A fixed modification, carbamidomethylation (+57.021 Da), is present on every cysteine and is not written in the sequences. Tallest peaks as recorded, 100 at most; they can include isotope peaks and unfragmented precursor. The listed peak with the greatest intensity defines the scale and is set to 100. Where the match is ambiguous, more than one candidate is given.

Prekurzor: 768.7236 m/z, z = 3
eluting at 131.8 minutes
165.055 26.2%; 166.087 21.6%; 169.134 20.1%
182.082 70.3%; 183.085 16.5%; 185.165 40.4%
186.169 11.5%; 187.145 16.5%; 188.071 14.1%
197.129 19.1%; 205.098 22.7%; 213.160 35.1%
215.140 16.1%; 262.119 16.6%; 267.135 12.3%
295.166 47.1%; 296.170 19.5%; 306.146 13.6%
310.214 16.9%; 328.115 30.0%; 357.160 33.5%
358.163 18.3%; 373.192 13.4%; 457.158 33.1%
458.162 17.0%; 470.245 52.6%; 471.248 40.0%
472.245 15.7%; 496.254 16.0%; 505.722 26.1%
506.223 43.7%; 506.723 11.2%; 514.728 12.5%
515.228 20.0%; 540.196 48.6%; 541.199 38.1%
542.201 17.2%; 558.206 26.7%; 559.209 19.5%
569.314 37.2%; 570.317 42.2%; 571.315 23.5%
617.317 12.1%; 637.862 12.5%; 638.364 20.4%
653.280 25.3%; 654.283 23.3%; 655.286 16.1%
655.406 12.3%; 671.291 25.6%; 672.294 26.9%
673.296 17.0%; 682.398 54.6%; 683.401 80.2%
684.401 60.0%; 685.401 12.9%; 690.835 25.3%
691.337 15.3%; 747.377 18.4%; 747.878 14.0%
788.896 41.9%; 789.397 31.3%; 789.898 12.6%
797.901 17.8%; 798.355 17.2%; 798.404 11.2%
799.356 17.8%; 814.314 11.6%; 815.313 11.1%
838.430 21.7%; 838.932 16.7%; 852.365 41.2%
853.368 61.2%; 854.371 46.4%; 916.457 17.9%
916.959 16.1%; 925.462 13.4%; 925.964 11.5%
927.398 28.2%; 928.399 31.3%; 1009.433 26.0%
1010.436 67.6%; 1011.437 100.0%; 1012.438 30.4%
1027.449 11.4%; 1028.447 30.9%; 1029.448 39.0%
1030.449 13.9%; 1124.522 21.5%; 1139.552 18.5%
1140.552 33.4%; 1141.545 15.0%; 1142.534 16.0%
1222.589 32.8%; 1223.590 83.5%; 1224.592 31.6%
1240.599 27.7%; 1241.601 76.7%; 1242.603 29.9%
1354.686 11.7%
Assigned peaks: 166.087 (y1 +F) | 267.135 (y2 +T) | 496.254 (b9 2+) | 617.317 (b11 2+ +LE) | 690.835 (b12 2+ +M[Oxidation]) | 747.377 (b13 2+ +L) | 797.901 (b14 2+ +T) | 306.146 (y3-H2O) | 788.896 (b14-H2O 2+) | 838.430 (b15-H2O 2+) | 925.462 (b17-H2O 2+) | 691.337 (b12 2+ isotope) | 747.878 (b13 2+ isotope) | 789.397 (b14-H2O 2+ isotope) | 789.898 (b14-H2O 2+ 2nd isotope) | 798.404 (b14 2+ isotope) | 838.932 (b15-H2O 2+ isotope) | 925.964 (b17-H2O 2+ isotope)
Assignment: SGPREHIVDLEM[Oxidation]LTVSSIGTF
Assignment confidence: probable, 90%
Modifications: oxidation on M12 | Formula: C100H162N26O34S | Theoretical neutral mass: 2303.1467 Da | Matched intensity: 12% | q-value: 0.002 | Source protein: EGF-containing fibulin-like extracellular matrix protein 1 (EFEMP1, Q12805) | Taxon: Homo sapiens | Precursor neutral mass: 2303.149 Da

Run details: Sample origin: Homo sapiens. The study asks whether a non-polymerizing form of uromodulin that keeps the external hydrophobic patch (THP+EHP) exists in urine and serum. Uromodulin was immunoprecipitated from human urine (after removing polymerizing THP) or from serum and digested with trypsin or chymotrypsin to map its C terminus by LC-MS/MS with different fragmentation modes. The proteins were cleaved with chymotrypsin. The technique used to fragment the peptides was HCD.